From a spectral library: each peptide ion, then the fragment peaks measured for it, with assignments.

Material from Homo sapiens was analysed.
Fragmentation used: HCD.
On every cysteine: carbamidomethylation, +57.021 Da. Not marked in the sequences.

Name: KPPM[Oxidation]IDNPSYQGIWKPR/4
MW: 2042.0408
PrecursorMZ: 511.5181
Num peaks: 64
143.118 5
157.097 22 int. PS-CO
159.091 27 Imm-W
167.082 5 int. PS-H2O
173.128 6
175.118 6 y1
181.097 20
185.092 14 int. PS
185.165 7
186.124 5
203.626 7
223.107 22
226.155 21 b2
235.625 24 b4++
245.095 14 int. PM[Oxidation]
272.172 71 y2
292.128 7 int. YQ
293.676 16 y4++
315.180 6 int. WK
323.206 8 b3
349.152 7 int. YQG
378.728 7 y6++
398.189 5 b7-NH3++
400.266 33 y3
406.245 17 b4-CH4SO
411.223 79 y10+++
433.754 18
434.246 25 y7-NH3++
437.887 32
442.759 21 y7++
470.243 51 b4
470.986 15
473.201 5
503.258 14
506.265 8
507.271 8
524.290 64 y8++
541.777 6
558.796 7 y9-H2O++
567.805 66 y9++
570.258 22 int. PPM[Oxidation]ID
572.797 21
583.328 15 b5
584.322 6
586.346 92 y4
607.326 15 y10-H2O++
616.332 100 y10++
619.807 6
620.302 6
646.320 6 int. PSYQGI
684.303 7 int. PPM[Oxidation]IDN
698.352 26 b6
731.369 16
748.401 18 b7-CH4SO
756.452 72 y6
795.371 18 b7-NH3
796.364 6
812.398 44 b7
814.390 8
867.483 7 y7-NH3
884.505 31 y7
1047.570 22 y8
1134.602 7 y9
1135.619 12
Confidence: very high

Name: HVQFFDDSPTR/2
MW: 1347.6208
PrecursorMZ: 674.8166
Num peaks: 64
101.059 4
101.071 4 Imm-Q
110.071 80 Imm-H
113.060 9
119.070 3
120.081 9 Imm-F
129.054 19
129.102 13
130.086 3
131.070 52
136.075 5
138.066 9
147.113 5
149.080 36
158.092 7 y1-NH3
164.118 14
167.091 12
173.117 3
175.118 9 y1
186.087 5
187.096 6
192.112 4
203.091 3
205.106 14
209.139 100 a2
214.154 6
223.117 16
228.133 6 int. VQ
237.134 56 b2
241.128 8
279.143 7
283.111 3
284.171 3
294.181 4
297.154 6
299.170 2
311.105 3
315.164 6
330.155 4
347.182 27 b3-H2O
353.180 3
356.191 7 y3-NH3
365.191 6 b3
371.189 4
373.217 4 y3
410.168 2 int. FFD
443.225 3 y4-NH3
445.228 3
460.250 45 y4
512.261 3 b4
537.269 3
575.277 18 y5
586.294 3
666.314 2
690.302 6 y6
837.374 12 y7
889.374 3 b7
934.438 3
984.441 21 y8
1094.481 10 y9-H2O
1095.478 22 y9-NH3
1112.497 41 y9
1211.568 16 y10
1213.559 3
Confidence: very high

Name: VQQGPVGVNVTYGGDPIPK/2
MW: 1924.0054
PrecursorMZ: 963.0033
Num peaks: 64
136.074 5 Imm-Y
138.053 9
169.132 11
211.105 13 b2-NH3
226.153 18 y2-H2O
228.131 46 b2
239.112 4
240.095 5
244.162 100 y2
254.147 5 int. GPV
257.121 15 int. QQ
337.182 12
342.137 5
356.188 17 b3
365.178 10
368.150 5
382.202 4 int. QGPV
410.239 4
413.209 11 b4
422.199 19
454.297 69 y4
465.240 10 y9-H2O++
493.232 5 b5-NH3
512.245 5
521.267 5
550.257 4
683.361 22 y7
734.364 9
756.896 12 y15++
765.417 9 b8
769.337 15
785.398 8
789.382 12
793.879 25
796.333 22
805.417 29
811.426 4
840.432 19 y17-H2O++
846.420 19 y8
849.440 4 y17++
914.436 4
919.456 15
945.463 4
947.471 36 y9
980.487 4
980.814 4
1046.544 17 y10
1059.491 10
1080.509 4
1108.517 11
1116.507 12
1160.583 61 y11
1173.540 9
1259.641 15 y12
1316.668 73 y13
1344.687 4
1358.188 9
1436.679 4
1454.682 4 b15-NH3
1512.789 38 y15
1569.812 55 y16
1586.753 9
1680.838 13 y17-NH3
1697.856 12 y17
Confidence: very high

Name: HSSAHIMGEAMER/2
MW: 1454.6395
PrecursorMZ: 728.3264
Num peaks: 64
129.103 21
130.087 22
141.103 8
147.113 20
156.077 7
158.118 100
172.133 8
175.120 45 y1
184.134 11
188.129 39
199.182 15
200.128 10
215.139 10
225.098 67 b2
256.130 20
296.136 8 int. SAH
331.212 9
365.157 10 b4-H2O
375.250 28
383.168 30 b4
492.233 22 a5
506.238 21 y4
520.228 23 b5
537.249 10 y9++
545.788 21
556.315 25
570.792 9
583.773 18
589.267 37
590.263 9
597.313 46
605.313 20 a6
614.313 25
616.285 17 y11++
633.308 18 b6
659.799 31 y12++
690.332 18
692.308 43 y6
710.322 17
710.817 27
712.341 19
713.340 20
718.868 8
719.322 99 parent-H2O++
737.331 8
768.367 9
823.345 98 y7
841.373 21
842.393 17
905.456 9
936.430 66 y8
955.464 19
956.468 20
1057.470 7
1073.497 48 y9
1080.472 17
1144.526 26 y10
1165.541 8
1177.522 10
1226.605 8
1227.610 28
1231.560 53 y11
1232.547 42
1318.594 23 y12
Confidence: very high